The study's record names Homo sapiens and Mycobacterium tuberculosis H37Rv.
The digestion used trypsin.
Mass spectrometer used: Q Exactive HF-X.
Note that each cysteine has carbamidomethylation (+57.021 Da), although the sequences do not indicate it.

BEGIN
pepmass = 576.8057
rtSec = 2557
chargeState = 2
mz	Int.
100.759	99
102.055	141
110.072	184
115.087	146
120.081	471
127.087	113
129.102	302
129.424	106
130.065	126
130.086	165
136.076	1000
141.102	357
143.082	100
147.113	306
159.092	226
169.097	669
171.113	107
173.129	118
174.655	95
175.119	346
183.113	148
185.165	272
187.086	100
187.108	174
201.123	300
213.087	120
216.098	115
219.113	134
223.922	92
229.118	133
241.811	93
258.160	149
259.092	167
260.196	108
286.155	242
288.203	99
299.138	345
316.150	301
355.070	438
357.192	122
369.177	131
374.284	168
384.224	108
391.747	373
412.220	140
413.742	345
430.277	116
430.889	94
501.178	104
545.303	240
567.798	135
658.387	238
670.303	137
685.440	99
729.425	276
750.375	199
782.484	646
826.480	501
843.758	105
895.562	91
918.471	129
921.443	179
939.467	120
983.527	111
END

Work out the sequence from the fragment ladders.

Precursor m/z 576.8057, charge 2+, neutral mass 1151.597 Da.

In the y series, reading runs from the C-terminus and begins at water plus a proton (19.018):
y1 175.119: +156.101 = R
y2 288.203: +113.084 = L/I
y4 430.277: +142.074 = possibly A + A
y5 545.303: +115.026 = D
y6 658.387: +113.084 = L/I
y7 729.425: +71.038 = A
y8 826.480: +97.055 = P
MH+ minus the last y ion: 326.12 = possibly Y + Y

Together the steps give [326.12]PALD[142.074]LR, with each open stretch written as its mass. L = Leu or Ile.

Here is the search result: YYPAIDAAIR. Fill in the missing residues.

326.12 = YY (calculated 326.127)
142.074 = AA (calculated 142.074)
Total: 1151.598 Da calculated, 1151.597 Da from the precursor.

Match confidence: 99%
Explained peaks:
* 175.119 = y1
* 288.203 = y2
* 430.277 = y4
* 545.303 = y5
* 658.387 = y6
* 729.425 = y7
* 826.480 = y8
* 413.742 = y8 2+
* 299.138 = a2
* 567.798 = parent-H2O 2+
* 136.076 = Y immonium